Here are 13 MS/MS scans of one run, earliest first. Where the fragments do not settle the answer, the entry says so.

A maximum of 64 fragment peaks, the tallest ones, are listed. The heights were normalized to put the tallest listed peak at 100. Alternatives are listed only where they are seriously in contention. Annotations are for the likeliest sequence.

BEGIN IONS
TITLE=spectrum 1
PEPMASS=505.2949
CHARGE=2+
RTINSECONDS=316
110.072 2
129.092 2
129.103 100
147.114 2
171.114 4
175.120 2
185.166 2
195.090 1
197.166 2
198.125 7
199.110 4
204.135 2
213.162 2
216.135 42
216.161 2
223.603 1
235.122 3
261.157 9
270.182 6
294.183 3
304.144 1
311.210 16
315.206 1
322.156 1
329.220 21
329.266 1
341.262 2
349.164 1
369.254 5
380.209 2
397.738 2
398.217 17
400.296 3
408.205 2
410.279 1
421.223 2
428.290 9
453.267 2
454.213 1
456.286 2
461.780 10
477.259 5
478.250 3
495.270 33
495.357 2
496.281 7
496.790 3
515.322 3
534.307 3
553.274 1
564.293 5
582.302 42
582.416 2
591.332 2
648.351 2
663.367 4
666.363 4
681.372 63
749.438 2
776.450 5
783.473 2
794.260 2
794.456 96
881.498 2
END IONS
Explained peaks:
m/z 147.11: y1
m/z 204.14: y2
m/z 261.16: y3
m/z 398.22: y4
m/z 495.27: y5
m/z 582.30: y6
m/z 681.37: y7
m/z 794.46: y8
m/z 461.78: y9^2
m/z 216.14: b2
m/z 329.22: b3
m/z 428.29: b4
m/z 515.32: b5
m/z 749.44: b7
m/z 129.10: y1-18
m/z 380.21: y4-18
m/z 564.29: y6-18
m/z 663.37: y7-18
m/z 776.45: y8-18
m/z 453.27: y9-17^2
m/z 198.13: b2-18
m/z 199.11: b2-17
m/z 311.21: b3-18
m/z 410.28: b4-18
m/z 400.30: a4
m/z 185.17: int. LV-28
m/z 195.09: int. HG
m/z 213.16: int. LV
m/z 235.12: int. PH
m/z 349.16: int. PHGG
m/z 421.22: int. VSPH
m/z 110.07: imm. H
Proposed sequence: SKLVSPHGGK
Chance of being right: 0.99

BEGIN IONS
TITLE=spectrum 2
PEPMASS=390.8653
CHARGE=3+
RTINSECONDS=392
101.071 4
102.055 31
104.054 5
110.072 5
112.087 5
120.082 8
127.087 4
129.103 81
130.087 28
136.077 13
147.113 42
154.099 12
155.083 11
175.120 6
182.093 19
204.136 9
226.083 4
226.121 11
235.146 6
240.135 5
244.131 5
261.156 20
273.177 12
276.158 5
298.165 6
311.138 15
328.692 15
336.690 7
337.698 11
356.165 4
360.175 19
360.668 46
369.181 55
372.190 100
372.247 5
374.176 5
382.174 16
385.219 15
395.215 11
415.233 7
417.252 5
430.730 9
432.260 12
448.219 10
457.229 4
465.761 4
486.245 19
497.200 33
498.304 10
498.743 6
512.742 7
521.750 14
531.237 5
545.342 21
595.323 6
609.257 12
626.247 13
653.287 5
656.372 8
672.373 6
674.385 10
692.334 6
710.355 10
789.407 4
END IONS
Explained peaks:
m/z 147.11: y1
m/z 276.16: y2
m/z 432.26: y3
m/z 545.34: y4
m/z 273.18: y4^2
m/z 674.39: y5
m/z 337.70: y5^2
m/z 789.41: y6
m/z 395.22: y6^2
m/z 430.73: y7^2
m/z 486.25: y8^2
m/z 311.14: b3
m/z 382.17: b4
m/z 497.20: b5
m/z 626.25: b6
m/z 448.22: b8^2
m/z 512.74: b9^2
m/z 129.10: y1-18
m/z 130.09: y1-17
m/z 415.23: y3-17
m/z 656.37: y5-18
m/z 328.69: y5-18^2
m/z 182.09: b2-18
m/z 101.07: a1
m/z 102.06: imm. E
m/z 112.09: imm. R-17
Proposed sequence: QAE[-18.0106]ADELREK
Chance of being right: 0.90

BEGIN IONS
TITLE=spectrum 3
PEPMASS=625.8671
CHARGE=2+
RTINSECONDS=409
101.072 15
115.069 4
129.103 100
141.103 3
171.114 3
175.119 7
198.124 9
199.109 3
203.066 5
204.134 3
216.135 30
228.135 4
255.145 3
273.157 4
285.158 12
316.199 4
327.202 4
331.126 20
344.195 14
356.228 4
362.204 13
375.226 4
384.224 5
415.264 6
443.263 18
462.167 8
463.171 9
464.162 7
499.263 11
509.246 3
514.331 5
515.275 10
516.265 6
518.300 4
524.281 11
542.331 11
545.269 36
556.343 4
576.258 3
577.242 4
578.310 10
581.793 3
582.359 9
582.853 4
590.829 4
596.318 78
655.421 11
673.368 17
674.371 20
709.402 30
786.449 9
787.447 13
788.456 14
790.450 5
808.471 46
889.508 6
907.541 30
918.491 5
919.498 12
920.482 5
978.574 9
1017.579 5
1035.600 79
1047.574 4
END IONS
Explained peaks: no ion series assigned
Proposed sequence: none found

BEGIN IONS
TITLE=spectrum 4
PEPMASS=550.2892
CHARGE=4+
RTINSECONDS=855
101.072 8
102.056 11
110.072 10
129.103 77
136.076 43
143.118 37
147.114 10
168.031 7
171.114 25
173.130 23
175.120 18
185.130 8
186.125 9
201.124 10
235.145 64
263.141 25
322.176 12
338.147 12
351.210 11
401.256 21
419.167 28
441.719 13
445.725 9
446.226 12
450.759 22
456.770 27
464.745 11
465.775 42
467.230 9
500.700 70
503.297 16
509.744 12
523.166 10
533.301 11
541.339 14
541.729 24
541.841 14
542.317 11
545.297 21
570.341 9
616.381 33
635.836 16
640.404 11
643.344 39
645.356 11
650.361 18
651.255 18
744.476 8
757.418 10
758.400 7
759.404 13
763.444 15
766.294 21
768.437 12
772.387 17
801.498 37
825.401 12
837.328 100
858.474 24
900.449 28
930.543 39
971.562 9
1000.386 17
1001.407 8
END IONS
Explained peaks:
m/z 147.11: y1
m/z 645.36: y7
m/z 464.75: y10^2
m/z 541.34: b5
m/z 640.40: b6
m/z 635.84: b12^2
m/z 129.10: y1-18
m/z 102.06: imm. E
Proposed sequence: KLALDVADNKSDPGEAT[-18.0106]TAATK
Chance of being right: 0.10
Runners-up: KLALDVADNKSDPGEATT[-18.0106]AATK (0.10); KLALDVADNKSDPGEATTAAT[-18.0106]K (0.10); none of these (0.70)
Positional isomers that this scan does not fully resolve.

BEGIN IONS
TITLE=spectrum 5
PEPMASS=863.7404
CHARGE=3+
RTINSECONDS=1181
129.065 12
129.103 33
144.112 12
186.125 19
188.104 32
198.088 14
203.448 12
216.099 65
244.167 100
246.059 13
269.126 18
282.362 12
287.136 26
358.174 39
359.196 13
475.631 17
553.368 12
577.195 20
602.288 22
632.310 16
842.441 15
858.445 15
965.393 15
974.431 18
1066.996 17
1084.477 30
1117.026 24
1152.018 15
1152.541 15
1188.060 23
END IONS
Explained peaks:
m/z 244.17: y2
m/z 359.20: y3
m/z 602.29: y5
m/z 1084.48: y8
m/z 974.43: y16^2
m/z 1067.00: y18^2
m/z 216.10: b2
m/z 287.14: b3
m/z 358.17: b4
m/z 129.10: y1-18
m/z 965.39: y7-18
m/z 198.09: b2-18
m/z 269.13: b3-18
m/z 188.10: a2
m/z 186.13: int. GK
m/z 577.20: int. W[+31.9898]QDD
Proposed sequence: NTAAVGKPQM[+15.9949]GGTYLTYW[+31.9898]QDDPK
Chance of being right: 0.35
Runners-up: none of these (0.65)

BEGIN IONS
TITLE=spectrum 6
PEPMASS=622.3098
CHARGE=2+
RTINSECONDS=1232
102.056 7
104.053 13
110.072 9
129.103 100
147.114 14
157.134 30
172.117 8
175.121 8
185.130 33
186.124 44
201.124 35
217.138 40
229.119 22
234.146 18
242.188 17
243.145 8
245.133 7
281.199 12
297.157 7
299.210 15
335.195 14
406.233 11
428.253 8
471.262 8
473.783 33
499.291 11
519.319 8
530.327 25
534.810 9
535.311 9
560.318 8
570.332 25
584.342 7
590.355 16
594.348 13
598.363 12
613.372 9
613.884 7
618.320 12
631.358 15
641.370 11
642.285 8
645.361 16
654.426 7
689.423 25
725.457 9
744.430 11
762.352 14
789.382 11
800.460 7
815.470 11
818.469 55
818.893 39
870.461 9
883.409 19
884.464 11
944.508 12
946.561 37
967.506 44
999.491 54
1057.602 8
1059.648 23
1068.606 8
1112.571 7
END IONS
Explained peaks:
m/z 175.12: y1
m/z 560.32: y5
m/z 631.36: y6
m/z 884.46: y9
m/z 999.49: y10
m/z 1112.57: y11
m/z 245.13: b2
m/z 217.14: a2
m/z 104.05: imm. M
Proposed sequence: MIDD[-18.0106]GVATNLGR
Chance of being right: 0.35
Runners-up: none of these (0.65)

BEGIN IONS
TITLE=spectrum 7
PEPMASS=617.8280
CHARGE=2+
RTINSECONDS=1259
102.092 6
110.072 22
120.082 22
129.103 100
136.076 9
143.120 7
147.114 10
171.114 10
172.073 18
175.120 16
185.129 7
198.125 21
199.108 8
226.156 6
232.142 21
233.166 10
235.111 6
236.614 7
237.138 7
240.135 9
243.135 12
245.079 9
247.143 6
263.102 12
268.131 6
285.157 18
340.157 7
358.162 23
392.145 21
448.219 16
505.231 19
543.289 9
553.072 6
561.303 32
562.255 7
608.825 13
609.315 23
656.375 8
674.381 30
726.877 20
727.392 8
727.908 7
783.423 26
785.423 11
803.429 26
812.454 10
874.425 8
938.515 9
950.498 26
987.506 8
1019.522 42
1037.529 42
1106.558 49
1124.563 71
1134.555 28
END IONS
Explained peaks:
m/z 175.12: y1
m/z 232.14: y2
m/z 448.22: y4
m/z 561.30: y5
m/z 674.38: y6
m/z 803.43: y7
m/z 950.50: y8
m/z 1019.52: y9
m/z 1106.56: y10
m/z 285.16: b3
m/z 543.29: y5-18
m/z 656.38: y6-18
m/z 785.42: y7-18
m/z 198.13: b2-18
m/z 199.11: b2-17
m/z 268.13: b3-17
m/z 608.83: precursor-18^2
m/z 609.32: precursor-17^2
m/z 243.14: int. EL
m/z 120.08: imm. F
Proposed sequence: KSS[-18.0106]FELLSEGR
Chance of being right: 0.70
Runners-up: KS[-18.0106]SFELLSEGR (0.20)
Positional isomers that this scan does not fully resolve.

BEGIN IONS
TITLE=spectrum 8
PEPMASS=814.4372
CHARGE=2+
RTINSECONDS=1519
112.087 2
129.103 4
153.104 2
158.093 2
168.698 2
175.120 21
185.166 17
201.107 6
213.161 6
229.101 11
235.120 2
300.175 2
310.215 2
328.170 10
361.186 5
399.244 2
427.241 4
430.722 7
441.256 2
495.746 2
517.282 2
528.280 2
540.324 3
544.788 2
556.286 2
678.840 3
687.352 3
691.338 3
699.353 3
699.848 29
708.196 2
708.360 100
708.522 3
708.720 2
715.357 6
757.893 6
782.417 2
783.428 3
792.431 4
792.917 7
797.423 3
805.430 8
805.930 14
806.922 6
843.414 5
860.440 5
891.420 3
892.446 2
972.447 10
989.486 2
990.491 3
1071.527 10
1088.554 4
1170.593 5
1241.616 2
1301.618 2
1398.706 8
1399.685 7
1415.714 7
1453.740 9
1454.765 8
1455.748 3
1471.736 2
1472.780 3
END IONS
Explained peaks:
m/z 175.12: y1
m/z 361.19: y3
m/z 517.28: y4
m/z 860.44: y7
m/z 430.72: y7^2
m/z 989.49: y8
m/z 1088.55: y9
m/z 1415.71: y12
m/z 708.36: y12^2
m/z 757.89: y13^2
m/z 213.16: b2
m/z 310.22: b3
m/z 441.26: b4
m/z 540.32: b5
m/z 1453.74: b13
m/z 158.09: y1-17
m/z 715.36: y6-17
m/z 843.41: y7-17
m/z 972.45: y8-17
m/z 1071.53: y9-17
m/z 1170.59: y10-17
m/z 699.35: y12-18^2
m/z 699.85: y12-17^2
m/z 185.17: a2
m/z 805.43: precursor-18^2
m/z 805.93: precursor-17^2
m/z 201.11: int. PM-28
m/z 229.10: int. PM
m/z 328.17: int. VPM
m/z 427.24: int. VPMV
m/z 556.29: int. PMVVE
m/z 112.09: imm. R-17
Proposed sequence: LVPMVVEQTNRGER
Chance of being right: 0.99

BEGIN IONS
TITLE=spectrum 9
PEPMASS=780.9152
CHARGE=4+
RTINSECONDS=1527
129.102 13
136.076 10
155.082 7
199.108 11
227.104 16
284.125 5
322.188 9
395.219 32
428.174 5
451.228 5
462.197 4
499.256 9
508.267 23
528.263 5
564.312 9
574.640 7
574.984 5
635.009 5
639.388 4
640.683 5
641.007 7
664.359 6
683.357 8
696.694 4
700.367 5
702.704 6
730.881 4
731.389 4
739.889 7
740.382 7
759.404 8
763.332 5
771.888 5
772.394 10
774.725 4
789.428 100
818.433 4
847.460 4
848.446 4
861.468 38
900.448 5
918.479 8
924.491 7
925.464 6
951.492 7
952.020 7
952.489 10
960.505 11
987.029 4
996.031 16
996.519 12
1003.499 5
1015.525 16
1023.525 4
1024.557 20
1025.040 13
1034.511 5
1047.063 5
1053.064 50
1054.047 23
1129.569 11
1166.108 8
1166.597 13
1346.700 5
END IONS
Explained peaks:
m/z 322.19: y2
m/z 451.23: y3
m/z 564.31: y4
m/z 789.43: y6
m/z 395.22: y6^2
m/z 918.48: y7
m/z 1015.53: y8
m/z 508.27: y8^2
m/z 1129.57: y10
m/z 759.40: b8
m/z 861.47: b17^2
m/z 574.64: b17^3
m/z 960.51: b19^2
m/z 640.68: b19^3
m/z 996.03: b20^2
m/z 664.36: b20^3
m/z 1024.56: b21^2
m/z 683.36: b21^3
m/z 1053.06: b22^2
m/z 1166.11: b24^2
m/z 772.39: y6-17
m/z 900.45: y7-18
m/z 499.26: y8-18^2
m/z 528.26: y9-17^2
m/z 740.38: y14-18^2
m/z 428.17: b5-18
m/z 951.49: b19-18^2
m/z 987.03: b20-18^2
m/z 155.08: int. GP
m/z 199.11: int. PT
m/z 227.10: int. PE
m/z 284.13: int. GPE
Proposed sequence: GSDSVGKKPDLPDRGLVPTAGGPEPQLEFR selected as M+1
Chance of being right: 0.90

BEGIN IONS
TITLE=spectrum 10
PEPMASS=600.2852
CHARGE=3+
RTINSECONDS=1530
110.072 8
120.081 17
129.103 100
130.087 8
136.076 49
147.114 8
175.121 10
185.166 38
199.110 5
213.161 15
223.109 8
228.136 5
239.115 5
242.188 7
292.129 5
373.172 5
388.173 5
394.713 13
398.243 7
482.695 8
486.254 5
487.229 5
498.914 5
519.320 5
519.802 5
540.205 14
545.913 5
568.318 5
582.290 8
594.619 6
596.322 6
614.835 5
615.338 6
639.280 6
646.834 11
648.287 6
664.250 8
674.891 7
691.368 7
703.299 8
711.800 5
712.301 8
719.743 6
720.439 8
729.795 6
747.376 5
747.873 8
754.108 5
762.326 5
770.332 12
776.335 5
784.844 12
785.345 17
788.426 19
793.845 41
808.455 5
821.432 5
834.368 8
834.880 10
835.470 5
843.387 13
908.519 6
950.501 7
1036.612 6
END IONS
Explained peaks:
m/z 147.11: y1
m/z 720.44: y6
m/z 835.47: y7
m/z 648.29: y11^2
m/z 712.30: y12^2
m/z 793.85: y13^2
m/z 843.39: y14^2
m/z 213.16: b2
m/z 770.33: b13^2
m/z 129.10: y1-18
m/z 130.09: y1-17
m/z 242.19: y2-18
m/z 639.28: y11-18^2
m/z 703.30: y12-18^2
m/z 784.84: y13-18^2
m/z 785.35: y13-17^2
m/z 834.37: y14-18^2
m/z 834.88: y14-17^2
m/z 185.17: a2
m/z 594.62: precursor-17^3
m/z 292.13: int. YQ
m/z 120.08: imm. F
m/z 136.08: imm. Y
Proposed sequence: LVYQGSYDDAFNKLK + a calcium ion in place of two protons (+37.947 Da) (site open)
Chance of being right: 0.90

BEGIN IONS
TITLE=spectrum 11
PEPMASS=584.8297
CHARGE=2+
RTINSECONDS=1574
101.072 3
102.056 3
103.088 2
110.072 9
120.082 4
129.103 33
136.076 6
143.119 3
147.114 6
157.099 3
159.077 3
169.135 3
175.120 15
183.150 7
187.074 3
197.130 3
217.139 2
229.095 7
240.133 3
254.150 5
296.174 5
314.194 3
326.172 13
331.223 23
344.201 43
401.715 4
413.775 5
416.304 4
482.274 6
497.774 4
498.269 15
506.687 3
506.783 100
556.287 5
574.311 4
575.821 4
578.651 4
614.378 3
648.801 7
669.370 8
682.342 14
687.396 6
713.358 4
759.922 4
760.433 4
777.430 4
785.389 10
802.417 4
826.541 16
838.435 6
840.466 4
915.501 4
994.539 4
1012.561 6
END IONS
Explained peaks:
m/z 175.12: y1
m/z 331.22: y2
m/z 574.31: y5
m/z 687.40: y6
m/z 344.20: y6^2
m/z 802.42: y7
m/z 401.72: y7^2
m/z 915.50: y8
m/z 1012.56: y9
m/z 506.78: y9^2
m/z 157.10: b2
m/z 254.15: b3
m/z 838.44: b9
m/z 994.54: b10
m/z 497.77: b10^2
m/z 314.19: y2-17
m/z 785.39: y7-17
m/z 498.27: y9-17^2
m/z 129.10: a2
m/z 575.82: precursor-18^2
m/z 159.08: int. AD-28
m/z 169.14: int. VP-28
m/z 187.07: int. AD
m/z 197.13: int. VP
m/z 326.17: int. PID
Proposed sequence: GVPIDLGADRR
Chance of being right: 0.99

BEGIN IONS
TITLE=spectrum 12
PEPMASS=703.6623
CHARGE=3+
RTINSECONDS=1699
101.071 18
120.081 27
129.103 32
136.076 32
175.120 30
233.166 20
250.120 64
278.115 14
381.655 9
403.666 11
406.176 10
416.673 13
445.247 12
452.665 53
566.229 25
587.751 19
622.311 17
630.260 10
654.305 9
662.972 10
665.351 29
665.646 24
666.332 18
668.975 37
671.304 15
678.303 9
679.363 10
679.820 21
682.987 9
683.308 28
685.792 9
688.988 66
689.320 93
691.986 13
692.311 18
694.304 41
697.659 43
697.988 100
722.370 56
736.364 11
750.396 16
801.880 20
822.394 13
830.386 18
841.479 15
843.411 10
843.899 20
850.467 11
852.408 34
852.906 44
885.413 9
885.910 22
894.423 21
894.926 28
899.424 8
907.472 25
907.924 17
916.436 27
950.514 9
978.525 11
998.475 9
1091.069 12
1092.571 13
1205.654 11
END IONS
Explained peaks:
m/z 175.12: y1
m/z 665.35: y5
m/z 722.37: y6
m/z 850.47: y7
m/z 978.53: y9
m/z 1092.57: y10
m/z 1205.65: y11
m/z 679.82: y12^2
m/z 736.36: y13^2
m/z 801.88: y14^2
m/z 852.41: y15^2
m/z 916.44: y16^2
m/z 665.65: y17^3
m/z 278.12: b2
m/z 406.18: b3
m/z 694.30: b12^2
m/z 671.30: y12-17^2
m/z 843.41: y15-18^2
m/z 843.90: y15-17^2
m/z 907.92: y16-17^2
m/z 685.79: b12-17^2
m/z 250.12: a2
m/z 697.66: precursor-18^3
m/z 697.99: precursor-17^3
m/z 101.07: imm. Q
m/z 136.08: imm. Y
m/z 852.91: y15^2+i
Proposed sequence: NYQTMLDLNAGKGPVYMR + a calcium ion in place of two protons (+37.947 Da) (site open)
Chance of being right: 0.90

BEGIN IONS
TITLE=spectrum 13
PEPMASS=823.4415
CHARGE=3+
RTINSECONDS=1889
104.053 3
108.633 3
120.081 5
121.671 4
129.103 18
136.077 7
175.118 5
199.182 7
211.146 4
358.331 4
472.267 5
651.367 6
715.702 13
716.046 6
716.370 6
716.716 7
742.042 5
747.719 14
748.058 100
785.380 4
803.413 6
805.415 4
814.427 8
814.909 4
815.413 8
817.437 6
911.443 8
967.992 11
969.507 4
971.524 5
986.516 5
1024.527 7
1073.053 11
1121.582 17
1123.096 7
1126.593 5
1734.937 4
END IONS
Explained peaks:
m/z 175.12: y1
m/z 651.37: y5
m/z 814.43: y6
m/z 911.44: y14^2
m/z 967.99: y15^2
m/z 1024.53: y16^2
m/z 1073.05: y17^2
m/z 715.70: y17^3
m/z 1121.58: y18^2
m/z 748.06: y18^3
m/z 969.51: b16-17^2
m/z 199.18: a2
m/z 817.44: precursor-18^3
m/z 136.08: imm. Y
Proposed sequence: LLPPIITEN[+0.9840]YGQWKYHEIPR
Chance of being right: 0.45
Runners-up: LLPPIITENYGQ[+0.9840]WKYHEIPR (0.30); none of these (0.25)
Positional isomers that this scan does not fully resolve.

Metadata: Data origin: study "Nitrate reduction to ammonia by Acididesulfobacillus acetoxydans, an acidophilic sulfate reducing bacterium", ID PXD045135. The sample material stems from Acididesulfobacillus acetoxydans. The proteins underwent trypsin digestion. Mass spectrometer Orbitrap Exploris 480, fragmentation HCD.